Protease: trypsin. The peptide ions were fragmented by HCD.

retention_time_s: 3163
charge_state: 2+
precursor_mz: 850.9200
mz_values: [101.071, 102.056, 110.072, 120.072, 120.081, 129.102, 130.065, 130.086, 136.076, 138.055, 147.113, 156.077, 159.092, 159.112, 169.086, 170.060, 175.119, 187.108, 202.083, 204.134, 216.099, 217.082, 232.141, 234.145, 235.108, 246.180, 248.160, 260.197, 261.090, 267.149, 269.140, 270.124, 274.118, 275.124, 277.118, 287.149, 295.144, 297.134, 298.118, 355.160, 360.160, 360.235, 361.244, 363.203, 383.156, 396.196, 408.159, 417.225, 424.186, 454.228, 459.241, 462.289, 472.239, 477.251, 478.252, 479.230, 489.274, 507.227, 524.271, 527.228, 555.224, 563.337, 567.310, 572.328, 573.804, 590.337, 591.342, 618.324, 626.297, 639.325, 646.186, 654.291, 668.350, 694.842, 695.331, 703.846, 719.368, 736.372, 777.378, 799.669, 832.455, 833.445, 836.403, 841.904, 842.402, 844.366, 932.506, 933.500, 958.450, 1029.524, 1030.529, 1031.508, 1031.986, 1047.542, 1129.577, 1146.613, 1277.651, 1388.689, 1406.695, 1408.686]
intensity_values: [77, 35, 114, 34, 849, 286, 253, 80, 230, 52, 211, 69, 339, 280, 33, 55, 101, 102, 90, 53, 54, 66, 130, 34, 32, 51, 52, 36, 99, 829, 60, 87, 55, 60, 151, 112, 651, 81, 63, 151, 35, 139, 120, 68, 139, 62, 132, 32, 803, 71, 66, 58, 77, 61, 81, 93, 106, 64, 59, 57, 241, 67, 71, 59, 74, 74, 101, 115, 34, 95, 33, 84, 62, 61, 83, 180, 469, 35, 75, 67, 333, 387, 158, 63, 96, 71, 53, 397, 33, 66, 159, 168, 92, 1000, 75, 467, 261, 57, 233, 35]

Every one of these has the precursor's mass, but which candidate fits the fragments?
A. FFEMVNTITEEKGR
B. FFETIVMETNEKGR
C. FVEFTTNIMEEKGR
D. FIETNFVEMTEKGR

A. Matched b and y ions: 21 for A, 11 for B, 6 for C and 6 for D.

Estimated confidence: 0.99
Assigned peaks: y9 = 1047.542; imm. F = 120.081; a2 = 267.149; b3 = 424.186; b2 = 295.144; y6 = 719.368; y10 = 1146.613; y8 = 933.500; y7 = 832.455; y11 = 1277.651; b4 = 555.224; y12 = 1406.695; y12²⁺ = 703.846; y9-NH3 = 1030.529; internal FE = 277.118; y3 = 360.235; internal FEM = 408.159; y2 = 232.141; y5 = 618.324; y4 = 489.274; y1 = 175.119; internal EM = 261.090; p-NH3²⁺ = 842.402; y11²⁺ = 639.325; b5 = 654.291; y12-NH3²⁺ = 695.331; y10-NH3 = 1129.577; y13²⁺ = 777.378; y10²⁺ = 573.804; y9-H2O = 1029.524; internal FEMV = 507.227; p-H2O²⁺ = 841.904; a3 = 396.196; y12-H2O²⁺ = 694.842; y9²⁺ = 524.271; y12-H2O = 1388.689; a4 = 527.228; internal NT = 216.099; internal EMV = 360.160; imm. E = 102.056; a5 = 626.297